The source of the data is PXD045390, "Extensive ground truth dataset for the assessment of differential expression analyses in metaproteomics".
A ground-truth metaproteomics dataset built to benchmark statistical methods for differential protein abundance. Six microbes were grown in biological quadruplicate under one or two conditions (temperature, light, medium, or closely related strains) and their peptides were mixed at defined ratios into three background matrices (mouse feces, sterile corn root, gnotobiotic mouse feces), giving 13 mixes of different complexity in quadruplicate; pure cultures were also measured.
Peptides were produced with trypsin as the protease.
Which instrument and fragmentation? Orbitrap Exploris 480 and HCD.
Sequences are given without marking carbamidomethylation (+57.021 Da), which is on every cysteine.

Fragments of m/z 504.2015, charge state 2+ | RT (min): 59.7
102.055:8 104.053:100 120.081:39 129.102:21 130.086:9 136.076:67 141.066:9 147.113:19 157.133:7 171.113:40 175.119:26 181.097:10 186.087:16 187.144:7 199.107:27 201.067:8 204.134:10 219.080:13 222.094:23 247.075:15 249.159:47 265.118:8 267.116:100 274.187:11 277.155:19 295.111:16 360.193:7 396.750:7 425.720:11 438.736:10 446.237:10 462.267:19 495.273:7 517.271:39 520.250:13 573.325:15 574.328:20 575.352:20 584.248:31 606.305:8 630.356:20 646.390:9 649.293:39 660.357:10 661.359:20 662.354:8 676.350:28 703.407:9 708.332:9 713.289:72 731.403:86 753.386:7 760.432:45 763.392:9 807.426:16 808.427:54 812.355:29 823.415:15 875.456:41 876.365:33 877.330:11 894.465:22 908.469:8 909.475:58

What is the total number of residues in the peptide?
Residues: 7.

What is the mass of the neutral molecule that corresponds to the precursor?
1006.388 Da. Working: subtract the proton mass 1.00728 from the m/z, then multiply by 2.

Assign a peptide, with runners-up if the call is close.
MYEFM[Oxidation]DR - almost certain, 99%

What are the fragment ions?
y1 (175.119), y4 (584.248), y5 (713.289), y6 (876.365), b2 (295.111), y4-CH4SO (520.250), y5-CH4SO (649.293), y6-CH4SO (812.355), a2 (267.116), imm(E) (102.055), imm(M) (104.053), imm(F) (120.081), imm(Y) (136.076)
Probable co-eluting peptide: MDGGALSISR/2 at m/z 503.75, with b2 (247.075), y4 (462.267), y5 (575.352), y6 (646.390), y7 (703.407), y8 (760.432), y9 (875.456)